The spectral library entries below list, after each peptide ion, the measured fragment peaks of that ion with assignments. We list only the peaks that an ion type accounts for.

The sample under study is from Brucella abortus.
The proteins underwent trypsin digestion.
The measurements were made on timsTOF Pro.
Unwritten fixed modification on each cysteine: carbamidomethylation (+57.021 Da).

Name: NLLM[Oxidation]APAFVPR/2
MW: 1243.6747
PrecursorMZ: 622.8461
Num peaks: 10
272.1709 42 y2+
470.2376 21 b4-H2O+
488.2510 35 b4+
509.2765 21 y9++
518.3167 29 y4+
590.8415 19 p-CH4SO++
686.4014 100 y6+
757.4365 83 y7+
904.4720 78 y8+
1017.5507 37 y9+
ID confidence: confident

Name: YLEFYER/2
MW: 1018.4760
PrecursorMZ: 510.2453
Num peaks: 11
249.1601 13 a2+
277.1541 9 b2+
287.1336 3 y2-NH3+
450.2015 12 y3-NH3+
467.2263 12 y3+
596.2811 7 y4-H2O+
597.2659 10 y4-NH3+
614.2938 45 y4+
725.3223 12 y5-H2O+
743.3371 100 y5+
856.4264 20 y6+
ID confidence: confident

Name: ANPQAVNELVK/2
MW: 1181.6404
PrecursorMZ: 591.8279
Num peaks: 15
394.1704 1 b4-NH3+
396.2257 1 int. PQAV
465.2071 1 b5-NH3+
488.3101 1 y4+
556.3081 2 y10++
583.3213 1 p-NH3++
602.3515 5 y5+
639.3093 4 int. PQAVNE
701.4196 7 y6+
772.4557 15 y7+
882.5079 3 y8-H2O+
883.4945 2 y8-NH3+
900.5126 8 y8+
980.5433 7 y9-NH3+
997.5713 100 y9+
ID confidence: confident

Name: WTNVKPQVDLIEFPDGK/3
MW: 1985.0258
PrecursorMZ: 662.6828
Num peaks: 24
385.1507 11 b3-NH3+
402.1782 16 b3+
403.2080 8 y7++
416.2152 69 y4+
563.2824 77 y5+
582.3158 8 b10-H2O++
591.3188 6 b10++
591.8231 8 b10++ iso1
612.3165 11 b5-NH3+
666.3839 13 int. PQVDLI
674.3217 14 y6-H2O+
692.3254 100 y6+
743.3961 17 y13++
805.4108 59 y7+
854.4620 7 b7+
891.9747 14 y16-NH3++
918.4949 29 y8+
1033.5228 14 y9+
1051.5316 41 b9-NH3+
1068.5538 42 b9+
1357.7007 8 y12+
1358.7081 12 y12+ iso1
1698.9159 54 y15+
1799.9579 77 y16+
ID confidence: confident

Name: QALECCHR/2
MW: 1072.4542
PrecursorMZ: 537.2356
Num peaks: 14
296.1559 8 b3-NH3+
312.1795 6 y2+
313.1881 4 b3+
425.2031 9 b4-NH3+
437.6874 4 y6++
472.2072 17 y3+
473.2029 7 y7++
528.2255 100 p-H2O++
632.2411 25 y4+
744.2806 3 b6-H2O+
745.2580 3 b6-NH3+
761.2816 32 y5+
874.3670 20 y6+
945.4116 18 y7+
ID confidence: confident